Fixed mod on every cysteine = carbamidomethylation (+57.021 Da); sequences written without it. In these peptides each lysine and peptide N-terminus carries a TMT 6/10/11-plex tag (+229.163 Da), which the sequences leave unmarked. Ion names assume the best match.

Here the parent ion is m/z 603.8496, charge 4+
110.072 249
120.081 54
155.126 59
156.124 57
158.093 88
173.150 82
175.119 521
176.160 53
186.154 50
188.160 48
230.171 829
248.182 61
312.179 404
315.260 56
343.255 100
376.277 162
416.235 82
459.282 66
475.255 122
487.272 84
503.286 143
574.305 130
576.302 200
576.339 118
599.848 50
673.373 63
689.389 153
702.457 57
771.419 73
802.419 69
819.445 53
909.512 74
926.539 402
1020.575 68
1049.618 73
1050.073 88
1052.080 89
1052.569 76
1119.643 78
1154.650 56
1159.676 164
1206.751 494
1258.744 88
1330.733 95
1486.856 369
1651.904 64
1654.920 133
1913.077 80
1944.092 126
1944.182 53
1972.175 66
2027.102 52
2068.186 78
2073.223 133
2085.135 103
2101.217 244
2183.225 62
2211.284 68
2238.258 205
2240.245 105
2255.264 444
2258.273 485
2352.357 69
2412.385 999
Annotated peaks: y1 = 175.119 | y2 = 312.179 | y5 = 926.539 | y7 = 1154.650 | y14 = 2068.186 | b2 = 416.235 | b3 = 487.272 | b4 = 574.305 | b5 = 673.373 | b6 = 802.419 | b7 = 1159.676 | b8 = 1258.744 | b10 = 1486.856 | b12 = 1972.175 | b13 = 2101.217 | b14 = 2238.258 | b14^2 = 1119.643 | y1-NH3 = 158.093 | y5-NH3 = 909.512 | a3 = 459.282 | a12 = 1944.182 | a13 = 2073.223 | precursor = 2412.385 | imm. H = 110.072 | cleaved tag = 230.171
Possible identities:
* DAASVEKVLDQKEHR, confident, 99%
Mods: only the fixed ones | Molecular formula: C96[13C]12H181N26[15N]3O32 | Calculated monoisotopic mass: 2411.3741 Da | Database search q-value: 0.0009 | Species: Homo sapiens | Measured neutral mass: 2411.369 Da

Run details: The specimen is from Homo sapiens. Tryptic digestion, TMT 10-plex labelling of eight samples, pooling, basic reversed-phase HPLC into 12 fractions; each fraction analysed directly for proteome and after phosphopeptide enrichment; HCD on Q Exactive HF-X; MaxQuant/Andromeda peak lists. Recorded for this sample: strain: iPSC line with NKX2-1 GFP and SFTPC tdTomato reporters; material: iPSC-derived alveolar epithelial type 2 cells; genotype: doxycycline-inducible KRAS G12D in AAVS1; extract: whole proteome; tmt mix: doxycycline vs vehicle. Cleavage enzyme: trypsin. Recorded on Q Exactive HF-X. Fragments with a clear isotope pattern were recalculated as singly charged ions.